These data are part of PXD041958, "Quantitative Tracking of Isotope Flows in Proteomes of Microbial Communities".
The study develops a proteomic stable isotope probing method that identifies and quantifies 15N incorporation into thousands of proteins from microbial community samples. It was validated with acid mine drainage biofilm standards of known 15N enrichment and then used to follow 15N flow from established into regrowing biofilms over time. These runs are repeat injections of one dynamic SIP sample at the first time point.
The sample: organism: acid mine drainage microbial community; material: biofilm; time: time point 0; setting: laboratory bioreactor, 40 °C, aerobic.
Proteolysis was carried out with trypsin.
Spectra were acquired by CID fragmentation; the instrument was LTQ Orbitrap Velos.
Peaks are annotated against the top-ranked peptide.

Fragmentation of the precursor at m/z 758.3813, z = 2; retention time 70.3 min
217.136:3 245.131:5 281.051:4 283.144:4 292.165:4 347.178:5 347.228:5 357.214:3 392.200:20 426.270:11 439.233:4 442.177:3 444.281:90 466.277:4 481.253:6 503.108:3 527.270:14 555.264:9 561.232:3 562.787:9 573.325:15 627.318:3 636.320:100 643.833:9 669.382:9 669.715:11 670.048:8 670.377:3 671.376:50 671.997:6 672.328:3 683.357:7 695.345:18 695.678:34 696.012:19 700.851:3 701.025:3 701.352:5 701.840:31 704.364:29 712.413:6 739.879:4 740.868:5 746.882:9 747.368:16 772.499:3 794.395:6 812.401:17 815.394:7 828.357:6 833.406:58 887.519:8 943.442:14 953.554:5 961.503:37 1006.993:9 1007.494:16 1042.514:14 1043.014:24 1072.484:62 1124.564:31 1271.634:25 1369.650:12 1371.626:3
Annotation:
347.228,y3+ +SLK
444.281,y4+ +P
573.325,y5+ +E
704.364,y6+ +M
833.406,y7+ +E
961.503,y8+ +K
481.253,y8++
1124.564,y9+ +Y
562.787,y9++
1271.634,y10+ +F
636.320,y10++
701.840,y11++ +M
245.131,b2+ +IM
392.200,b3+ +F
555.264,b4+ +Y
683.357,b5+ +K
812.401,b6+ +E
943.442,b7+ +M
1072.484,b8+ +E
1369.650,b11+ +PSL
426.270,y4-H2O+
815.394,y7-H2O+
627.318,y10-H2O++
794.395,b6-H2O+
217.136,a2+
527.270,a4+
292.165,int. YK
439.233,int. FYK
442.177,int. MFY
Proposed sequence: IMFYKEMEPSLK
Confidence in the match: 99%
Modifications: none | Calculated mass: 1514.7513 Da | Bond coverage: 10 of 11 | Residues the ladder does not order: S10-L11